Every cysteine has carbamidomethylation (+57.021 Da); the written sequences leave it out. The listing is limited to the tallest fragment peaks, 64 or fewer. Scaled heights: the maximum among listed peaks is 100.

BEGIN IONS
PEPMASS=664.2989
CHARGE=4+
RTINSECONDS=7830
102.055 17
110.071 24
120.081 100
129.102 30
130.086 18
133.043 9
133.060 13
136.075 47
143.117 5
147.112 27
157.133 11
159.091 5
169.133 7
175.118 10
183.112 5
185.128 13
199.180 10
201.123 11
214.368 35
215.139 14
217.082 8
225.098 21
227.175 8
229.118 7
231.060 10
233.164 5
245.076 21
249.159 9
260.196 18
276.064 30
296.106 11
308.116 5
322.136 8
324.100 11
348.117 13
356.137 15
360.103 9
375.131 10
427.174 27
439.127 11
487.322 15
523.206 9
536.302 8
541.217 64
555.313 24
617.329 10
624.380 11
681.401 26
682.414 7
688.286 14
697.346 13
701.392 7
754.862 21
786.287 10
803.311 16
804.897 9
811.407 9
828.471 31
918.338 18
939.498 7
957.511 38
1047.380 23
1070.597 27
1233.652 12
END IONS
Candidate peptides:
  HSMANFDDEVDCYIEFGHGAVLK - secure, 99%
Modifications: only the fixed ones | Elemental formula: C116H168N30O38S2 | Monoisotopic mass: 2653.1577 Da | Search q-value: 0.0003 | Residues the ladder does not order: H1-S2, G19-V21
Marked peaks:
mz,ion
102.055,imm(E)
110.071,imm(H)
120.081,imm(F)
129.102,y1-H2O+
130.086,y1-NH3+
133.043,imm(C(cam))
136.075,imm(Y)
147.112,y1+
201.123,int. EV-CO
217.082,int. DE-CO
225.098,b2+
229.118,int. EV
231.060,int. DD
245.076,int. DE
260.196,y2+
276.064,int. DC
296.106,int. CY-CO
324.100,int. CY
356.137,b3+
360.103,int. DDE
375.131,int. VDC
427.174,b4+
439.127,int. DCY
487.322,y5+
523.206,b5-H2O+
541.217,b5+
617.329,y11++
624.380,y6+
681.401,y7+
688.286,b6+
697.346,y12++
754.862,y13++
786.287,b7-NH3+
803.311,b7+
828.471,y8+
918.338,b8+
939.498,y9-H2O+
957.511,y9+
1047.380,b9+
1070.597,y10+
1233.652,y11+

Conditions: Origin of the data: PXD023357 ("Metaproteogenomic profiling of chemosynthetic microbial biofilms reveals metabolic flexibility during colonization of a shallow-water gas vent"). Experimental condition: organism: microbial mat metagenome (Epsilon- and Gammaproteobacteria); material: filamentous microbial biofilm; setting: shallow-water marine gas vent, about 3 m depth; extract: total protein, Laemmli buffer and urea, in-gel trypsin digest; method: label-free nanoLC-MS/MS, C18, Q Exactive HF, data-dependent acquisition. Protease for the digest: trypsin.